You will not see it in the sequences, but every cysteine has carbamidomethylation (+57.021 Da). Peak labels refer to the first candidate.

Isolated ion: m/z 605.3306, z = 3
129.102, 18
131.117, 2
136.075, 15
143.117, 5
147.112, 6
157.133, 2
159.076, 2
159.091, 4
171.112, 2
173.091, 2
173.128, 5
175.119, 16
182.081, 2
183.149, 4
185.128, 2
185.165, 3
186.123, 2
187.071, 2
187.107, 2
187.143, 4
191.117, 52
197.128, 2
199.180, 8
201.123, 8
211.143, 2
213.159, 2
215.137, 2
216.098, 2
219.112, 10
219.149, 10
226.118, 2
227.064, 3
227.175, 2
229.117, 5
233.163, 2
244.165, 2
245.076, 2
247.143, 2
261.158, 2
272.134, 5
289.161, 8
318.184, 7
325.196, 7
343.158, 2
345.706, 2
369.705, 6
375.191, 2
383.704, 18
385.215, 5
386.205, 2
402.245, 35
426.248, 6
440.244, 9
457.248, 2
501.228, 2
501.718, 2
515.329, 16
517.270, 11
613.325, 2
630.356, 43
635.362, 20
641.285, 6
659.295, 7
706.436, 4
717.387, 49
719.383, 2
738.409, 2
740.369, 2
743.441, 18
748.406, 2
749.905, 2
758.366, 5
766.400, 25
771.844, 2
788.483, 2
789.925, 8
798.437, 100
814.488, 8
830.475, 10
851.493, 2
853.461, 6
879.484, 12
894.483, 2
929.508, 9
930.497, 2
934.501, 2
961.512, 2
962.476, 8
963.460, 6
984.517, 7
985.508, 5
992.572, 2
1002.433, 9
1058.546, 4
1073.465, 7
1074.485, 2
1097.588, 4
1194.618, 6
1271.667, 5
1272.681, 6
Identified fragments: y1 +R 175.119, y2 +N 289.161, y3 +I 402.245, y4 +D 517.270, y6 +LS 717.387, y7 +L 830.475, y8 +M 961.512, y11 +PVN 1271.667, y13++ +AR 749.905, y14++ +P 798.437, b2 +AF 219.112, b8 853.461, b10 +ML 1097.588, y2-NH3 272.134, y3-NH3 385.215, y14-NH3++ 789.925, a2 191.117, int(LS-CO) 173.128, int(PV) 197.128, int(LL-CO) 199.180, int(LS) 201.123, int(LL) 227.175, int(DI) 229.117, int(PAR) 325.196, int(DIN) 343.158, int(PARPVN) 635.362, y11 isotope 1272.681
Likeliest peptide: AFPARPVNMLLSDINR (prob. 0.95)
PTMs: none
Formula: C80H132N24O22S
Bonds covered: 10 of 15
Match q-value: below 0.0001
Protein: Tyrosinase copper-binding domain-containing protein (100116823, A0A7M6UVN2)
Location: 280-295
Observed mass: 1812.970 Da
Probably co-isolated: ADKADGTVEDALDILNR (3+, m/z 605.97): b2 187.071, b4 386.205, b5 501.228, y4 515.329, y5 630.356, b7 659.295, y6 743.441, b8 758.366, y8 929.508, b10 1002.433, y9 1058.546, b11 1073.465

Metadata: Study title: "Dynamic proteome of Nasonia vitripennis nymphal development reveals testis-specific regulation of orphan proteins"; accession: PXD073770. The biological source of the sample is Nasonia vitripennis. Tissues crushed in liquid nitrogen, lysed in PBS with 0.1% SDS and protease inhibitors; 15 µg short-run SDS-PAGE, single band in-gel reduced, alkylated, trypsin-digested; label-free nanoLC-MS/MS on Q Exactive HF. Protease used: trypsin. Instrument used: Q Exactive HF.